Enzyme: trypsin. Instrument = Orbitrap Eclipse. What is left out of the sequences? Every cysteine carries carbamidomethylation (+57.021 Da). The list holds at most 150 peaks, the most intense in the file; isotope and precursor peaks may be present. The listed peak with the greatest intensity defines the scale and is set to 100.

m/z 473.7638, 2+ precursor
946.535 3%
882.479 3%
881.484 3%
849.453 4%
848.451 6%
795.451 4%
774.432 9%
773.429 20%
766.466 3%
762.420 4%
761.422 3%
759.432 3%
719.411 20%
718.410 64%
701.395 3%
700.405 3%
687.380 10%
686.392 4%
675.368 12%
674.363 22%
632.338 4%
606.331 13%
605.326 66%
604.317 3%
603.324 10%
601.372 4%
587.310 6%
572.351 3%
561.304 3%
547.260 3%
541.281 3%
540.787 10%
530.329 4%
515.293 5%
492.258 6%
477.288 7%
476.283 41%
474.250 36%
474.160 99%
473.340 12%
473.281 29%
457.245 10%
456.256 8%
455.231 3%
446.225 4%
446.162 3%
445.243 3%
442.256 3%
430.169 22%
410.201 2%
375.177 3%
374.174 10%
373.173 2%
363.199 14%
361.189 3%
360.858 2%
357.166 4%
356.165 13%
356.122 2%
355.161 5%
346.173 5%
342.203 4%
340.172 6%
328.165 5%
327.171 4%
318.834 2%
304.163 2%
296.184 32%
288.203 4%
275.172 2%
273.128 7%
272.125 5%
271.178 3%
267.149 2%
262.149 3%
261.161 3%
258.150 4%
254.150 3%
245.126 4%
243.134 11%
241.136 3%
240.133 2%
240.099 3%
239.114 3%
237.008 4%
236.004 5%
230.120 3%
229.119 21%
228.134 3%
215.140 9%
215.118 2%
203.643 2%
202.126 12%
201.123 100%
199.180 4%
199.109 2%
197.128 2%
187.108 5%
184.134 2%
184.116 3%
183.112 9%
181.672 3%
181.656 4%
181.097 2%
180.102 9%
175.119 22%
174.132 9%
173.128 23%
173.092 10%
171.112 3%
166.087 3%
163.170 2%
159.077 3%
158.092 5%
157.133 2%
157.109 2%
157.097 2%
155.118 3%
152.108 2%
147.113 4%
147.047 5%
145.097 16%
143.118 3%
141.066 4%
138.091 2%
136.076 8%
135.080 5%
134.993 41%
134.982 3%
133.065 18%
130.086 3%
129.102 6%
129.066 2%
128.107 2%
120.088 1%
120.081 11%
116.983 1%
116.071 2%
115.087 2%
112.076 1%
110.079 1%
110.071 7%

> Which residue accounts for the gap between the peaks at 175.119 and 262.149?
For a gap of 87.030, the match is serine (S), with residue mass 87.032.

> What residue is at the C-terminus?
Arginine (R)

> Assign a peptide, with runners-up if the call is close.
{"DLLELTSR": "99%"}

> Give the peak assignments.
[(157.11, "y1-H2O+"), (158.09, "y1-NH3+"), (175.12, "y1+"), (201.12, "a2+"), (202.13, "a2+ iso1"), (229.12, "b2+"), (230.12, "b2+ iso1"), (245.13, "y2-NH3+"), (262.15, "y2+"), (342.20, "b3+"), (346.17, "y3-NH3+"), (363.20, "y3+"), (476.28, "y4+"), (477.29, "y4+ iso1"), (587.31, "y5-H2O+"), (605.33, "y5+"), (606.33, "y5+ iso1"), (700.41, "y6-H2O+"), (718.41, "y6+"), (719.41, "y6+ iso1")]

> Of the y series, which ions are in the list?
y1, y2, y3, y4, y5 and y6.

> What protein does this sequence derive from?
Probable diacyglycerol O-acyltransferase tgs2 (tgs2, P9WKC7), residues 98 to 105.